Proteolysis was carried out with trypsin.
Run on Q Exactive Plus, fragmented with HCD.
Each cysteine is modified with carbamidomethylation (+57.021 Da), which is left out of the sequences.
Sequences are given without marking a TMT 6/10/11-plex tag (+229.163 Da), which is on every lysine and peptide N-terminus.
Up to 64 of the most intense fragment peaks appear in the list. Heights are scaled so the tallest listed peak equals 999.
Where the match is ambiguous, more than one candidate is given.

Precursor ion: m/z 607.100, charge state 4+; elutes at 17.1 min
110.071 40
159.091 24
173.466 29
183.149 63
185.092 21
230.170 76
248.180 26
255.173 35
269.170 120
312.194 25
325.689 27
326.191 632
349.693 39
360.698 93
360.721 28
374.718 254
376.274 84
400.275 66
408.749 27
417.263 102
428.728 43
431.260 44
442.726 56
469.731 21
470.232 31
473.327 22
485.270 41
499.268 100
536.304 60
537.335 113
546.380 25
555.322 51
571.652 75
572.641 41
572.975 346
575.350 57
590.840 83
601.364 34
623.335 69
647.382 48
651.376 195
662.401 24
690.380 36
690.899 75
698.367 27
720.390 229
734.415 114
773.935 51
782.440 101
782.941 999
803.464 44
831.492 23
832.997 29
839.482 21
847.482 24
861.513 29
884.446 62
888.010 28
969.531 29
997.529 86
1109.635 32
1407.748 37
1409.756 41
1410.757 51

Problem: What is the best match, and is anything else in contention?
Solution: GIHNPLPSSLASECKK
How sure: confident

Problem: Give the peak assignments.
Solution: 110.071 -> H immonium, 185.092 -> int(PS), 230.170 -> whole tag, 269.170 -> b3++, 326.191 -> b4++, 374.718 -> b5++, 376.274 -> y1+, 400.275 -> b2+, 431.260 -> b6++, 537.335 -> b3+, 555.322 -> y5++, 590.840 -> y6++, 647.382 -> y7++, 651.376 -> b4+, 690.899 -> y8++, 734.415 -> y9++, 773.935 -> y10-H2O++, 782.941 -> y10++, 839.482 -> y11++, 861.513 -> b6+, 888.010 -> y12++, 1109.635 -> y5+

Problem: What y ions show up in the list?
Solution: y1, y5, y6, y7, y8, y9, y10, y11 and y12.

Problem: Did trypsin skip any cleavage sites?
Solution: 1 missed, following K15.